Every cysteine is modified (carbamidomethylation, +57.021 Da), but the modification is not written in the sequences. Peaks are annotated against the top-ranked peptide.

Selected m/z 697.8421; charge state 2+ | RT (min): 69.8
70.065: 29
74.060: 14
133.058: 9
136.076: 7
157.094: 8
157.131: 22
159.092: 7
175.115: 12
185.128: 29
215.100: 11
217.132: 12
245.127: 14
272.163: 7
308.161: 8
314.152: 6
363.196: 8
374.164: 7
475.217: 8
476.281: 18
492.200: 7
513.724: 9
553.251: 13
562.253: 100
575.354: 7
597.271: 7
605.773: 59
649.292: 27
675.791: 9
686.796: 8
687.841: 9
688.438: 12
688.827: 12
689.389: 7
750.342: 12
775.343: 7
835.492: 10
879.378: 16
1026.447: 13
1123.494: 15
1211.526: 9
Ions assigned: y5 = 649.292 | y6 +T = 750.342 | y7 +E = 879.378 | y8 +F = 1026.447 | y8++ = 513.724 | y9 +P = 1123.494 | y9++ = 562.253 | y10++ +S = 605.773 | b2 +AL = 185.128 | b3 +S = 272.163 | y9-H2O++ = 553.251 | a2 = 157.131 | p-H2O++ = 688.827 | internal PF-CO = 217.132 | internal PF = 245.127 | internal PFET = 475.217 | imm. P = 70.065 | imm. T = 74.060
Candidates:
1) ALSPFETPDFDR 90%
Chemical formula: C63H91N15O21; Calculated monoisotopic mass: 1393.6514 Da; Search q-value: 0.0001; Protein: Tat pathway signal protein (HFX_1249, I3R402); Protein positions: 139-150; Organism: Haloferax mediterranei; Observed mass: 1393.670 Da

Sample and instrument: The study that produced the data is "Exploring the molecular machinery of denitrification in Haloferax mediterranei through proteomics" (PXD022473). The sample comes from Haloferax mediterranei ATCC 33500. The sample: strain: R-4 (ATCC 33500); material: membrane fraction (detergent micelles); genotype: wild type; treatment: anaerobic with 50 mM nitrate (denitrifying); time: 6 days anaerobic incubation; medium: 20% salt water with 0.5% yeast extract; extract: Triton X-100 solubilised membrane proteins; method: reversed-phase peptide LC, positive ESI QTOF, Auto MS/MS. The proteins were cleaved with trypsin. The fragments were produced by CID.